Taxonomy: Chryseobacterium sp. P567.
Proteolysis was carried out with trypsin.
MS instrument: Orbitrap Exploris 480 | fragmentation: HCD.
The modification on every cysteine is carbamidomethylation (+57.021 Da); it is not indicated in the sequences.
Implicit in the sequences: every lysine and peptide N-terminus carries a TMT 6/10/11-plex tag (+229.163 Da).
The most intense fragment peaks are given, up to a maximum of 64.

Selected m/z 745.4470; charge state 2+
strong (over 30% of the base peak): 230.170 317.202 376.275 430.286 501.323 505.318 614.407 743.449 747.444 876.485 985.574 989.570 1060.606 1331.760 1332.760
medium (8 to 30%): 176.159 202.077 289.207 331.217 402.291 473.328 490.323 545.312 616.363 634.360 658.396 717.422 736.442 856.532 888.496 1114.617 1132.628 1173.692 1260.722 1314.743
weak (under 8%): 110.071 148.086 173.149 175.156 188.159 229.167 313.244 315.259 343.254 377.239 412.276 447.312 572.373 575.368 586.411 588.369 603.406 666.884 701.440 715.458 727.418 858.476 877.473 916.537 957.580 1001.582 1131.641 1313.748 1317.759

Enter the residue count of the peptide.
It contains 9 residues.

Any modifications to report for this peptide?
Modifications to report: none.

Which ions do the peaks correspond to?
376.275 y1 +K
505.318 y2 +E
634.360 y3 +E
747.444 y4 +L
876.485 y5 +E
989.570 y6 +L
1060.606 y7 +A
1173.692 y8 +L
317.202 b1 +S
430.286 b2 +L
501.323 b3 +A
614.407 b4 +L
743.449 b5 +E
856.532 b6 +L
985.574 b7 +E
1114.617 b8 +E
858.476 y5-H2O
412.276 b2-H2O
289.207 a1
402.291 a2
473.328 a3
586.411 a4
715.458 a5
957.580 a7
736.442 precursor-H2O 2+
230.170 whole tag

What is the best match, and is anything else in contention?
1. SLALELEEK (prob. 0.99)

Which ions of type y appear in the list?
y1, y2, y3, y4, y5, y6, y7 and y8.

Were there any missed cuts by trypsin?
No missed sites.

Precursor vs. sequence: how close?
Expected m/z 745.4475; deviation -0.7 ppm.

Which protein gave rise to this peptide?
Fe-S cluster assembly ATPase SufC (sufC, A0A1Z3W6I3, Chryseobacterium indologenes), residues 232 to 240; number of other genes with the same peptide: 2.